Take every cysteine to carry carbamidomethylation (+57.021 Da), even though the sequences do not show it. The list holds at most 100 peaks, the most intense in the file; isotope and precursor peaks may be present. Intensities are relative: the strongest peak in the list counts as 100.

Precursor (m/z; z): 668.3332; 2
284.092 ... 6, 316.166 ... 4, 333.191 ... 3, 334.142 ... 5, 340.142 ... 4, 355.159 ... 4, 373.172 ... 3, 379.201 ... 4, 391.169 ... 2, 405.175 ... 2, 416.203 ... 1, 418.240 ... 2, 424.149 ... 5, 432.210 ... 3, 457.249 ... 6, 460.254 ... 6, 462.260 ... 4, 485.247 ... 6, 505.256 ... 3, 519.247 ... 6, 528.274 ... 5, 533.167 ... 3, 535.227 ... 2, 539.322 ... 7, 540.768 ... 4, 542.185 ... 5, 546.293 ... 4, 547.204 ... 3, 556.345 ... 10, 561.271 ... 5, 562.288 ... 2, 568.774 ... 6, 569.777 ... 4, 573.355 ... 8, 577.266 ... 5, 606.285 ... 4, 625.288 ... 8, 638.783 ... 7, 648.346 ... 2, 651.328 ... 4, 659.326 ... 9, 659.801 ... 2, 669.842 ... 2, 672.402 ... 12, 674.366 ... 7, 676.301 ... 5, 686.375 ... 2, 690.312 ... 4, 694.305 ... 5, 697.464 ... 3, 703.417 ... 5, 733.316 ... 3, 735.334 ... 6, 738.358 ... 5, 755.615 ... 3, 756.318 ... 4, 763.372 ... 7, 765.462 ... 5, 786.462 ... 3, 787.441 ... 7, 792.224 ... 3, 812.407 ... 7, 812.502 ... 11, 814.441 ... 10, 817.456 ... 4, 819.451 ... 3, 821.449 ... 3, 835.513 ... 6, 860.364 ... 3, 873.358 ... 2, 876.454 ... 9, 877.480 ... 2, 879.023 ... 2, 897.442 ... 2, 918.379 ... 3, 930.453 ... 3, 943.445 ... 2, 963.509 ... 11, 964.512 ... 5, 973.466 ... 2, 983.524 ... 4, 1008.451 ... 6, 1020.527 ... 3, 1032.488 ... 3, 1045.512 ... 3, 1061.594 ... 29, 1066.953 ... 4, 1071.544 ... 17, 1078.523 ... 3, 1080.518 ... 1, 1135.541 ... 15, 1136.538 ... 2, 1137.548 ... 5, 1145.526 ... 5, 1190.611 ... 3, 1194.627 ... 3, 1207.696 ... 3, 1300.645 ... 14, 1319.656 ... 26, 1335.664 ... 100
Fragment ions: y4+ = 460.254 | y6+ +VL = 672.402 | y7+ +M(+15.99) = 819.451 | y8+ +G = 876.454 | y9+ +S = 963.509 | y10+ +D = 1078.523 | y11+ +G = 1135.541 | b4+ = 373.172 | y11-CH4SO+ = 1071.544 | b4-H2O+ = 355.159 | precursor-H2O++ = 659.326 | precursor+ = 1335.664 | y9+ 13C = 964.512 | y11+ 13C = 1136.538
Hits: {"SLGDSGM(+15.99)VLGLDR": "good"}
Calculated monoisotopic mass: 1334.6500 Da | Error: +1.4 ppm | Share of listed intensity explained: 32% | Cleavages seen: 7 of 12 | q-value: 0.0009 | Observed mass: 1334.652 Da | Residues whose order the peaks leave open: S1-L2, V8-L9, G10-R13

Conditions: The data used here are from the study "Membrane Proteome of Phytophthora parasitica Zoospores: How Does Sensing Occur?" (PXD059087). Biological source: Phytophthora nicotianae. Recorded for this sample: material: zoospore flagella membrane fraction; time: zoospore stage; medium: V8 liquid medium, then 2% water agar for 7 days, zoospores released in water; extract: membrane-enriched (Mem-PER), SDS-PAGE gel band in-gel tryptic digest. Digest: trypsin. The mass spectrometer was timsTOF Pro.